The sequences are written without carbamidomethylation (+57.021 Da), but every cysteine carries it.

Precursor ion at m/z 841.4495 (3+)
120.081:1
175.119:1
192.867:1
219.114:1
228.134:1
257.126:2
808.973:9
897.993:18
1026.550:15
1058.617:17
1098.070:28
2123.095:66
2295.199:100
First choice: VQTAAQEALNEIGSVIRNPEVQR [0.60]
Precursor neutral mass: 2521.327 Da
Peak labels:
y1	175.119
b2	228.134
y16 2+	897.993
y18 2+	1026.550
y21	2295.199

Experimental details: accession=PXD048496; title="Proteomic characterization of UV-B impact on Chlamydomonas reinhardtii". This one is from Chlamydomonas reinhardtii. Conditions of this sample: material: cells, membrane-enriched pellet; treatment: UV-B; time: 16 h; medium: High Salt Medium. Proteolytic enzyme: trypsin. Data acquired on Q Exactive HF.